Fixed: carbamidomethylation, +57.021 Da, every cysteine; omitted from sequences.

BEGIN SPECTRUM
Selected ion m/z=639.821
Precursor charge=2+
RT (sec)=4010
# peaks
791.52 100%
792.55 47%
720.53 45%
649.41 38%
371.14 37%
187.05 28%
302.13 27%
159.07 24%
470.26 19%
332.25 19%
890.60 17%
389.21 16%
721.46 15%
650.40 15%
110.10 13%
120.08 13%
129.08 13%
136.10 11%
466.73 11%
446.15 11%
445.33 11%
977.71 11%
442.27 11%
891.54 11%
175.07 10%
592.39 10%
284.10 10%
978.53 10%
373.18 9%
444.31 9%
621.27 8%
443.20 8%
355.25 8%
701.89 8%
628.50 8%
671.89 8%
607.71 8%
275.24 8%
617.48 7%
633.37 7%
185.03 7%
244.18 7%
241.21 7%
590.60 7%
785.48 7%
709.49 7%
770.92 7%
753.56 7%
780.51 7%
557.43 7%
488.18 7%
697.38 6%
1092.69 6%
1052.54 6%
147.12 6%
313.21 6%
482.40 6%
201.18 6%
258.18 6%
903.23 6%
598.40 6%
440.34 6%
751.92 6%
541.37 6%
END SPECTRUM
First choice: DADSVAAGFLGGAK - high, 99%
Modified residues: none
Chemical formula: C55H87N15O20
Theoretical neutral mass: 1277.6252 Da
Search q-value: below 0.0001
Protein match: Uncharacterized protein (TGME49_258970, S8F418)
Residues: 1944-1957
Species: Toxoplasma gondii
Stretches of unproven order: D1-A2, G12-A13
Fragment ions: immonium F at 120.08, y1-H2O at 129.08, y1 at 147.12, a2 at 159.07, b2 at 187.05, y2-NH3 at 201.18, y3-NH3 at 258.18, y3 at 275.24, b3-H2O at 284.10, b3 at 302.13, y4 at 332.25, b4-H2O at 371.14, b4 at 389.21, y5 at 445.33, b5-H2O at 470.26, b5 at 488.18, b6-H2O at 541.37, y6 at 592.39, y7 at 649.41, y7+i at 650.40, y8 at 720.53, y8+i at 721.46, y9 at 791.52, y9+i at 792.55, y10 at 890.60, y10+i at 891.54, y11 at 977.71, y12 at 1092.69

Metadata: Taxon: Toxoplasma gondii. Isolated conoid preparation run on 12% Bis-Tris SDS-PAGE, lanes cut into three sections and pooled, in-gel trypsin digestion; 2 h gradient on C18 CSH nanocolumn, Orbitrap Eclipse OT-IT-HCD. The protease used was trypsin. Instrument for these spectra: Orbitrap Eclipse. Fragment m/z values are accurate only to about 0.5.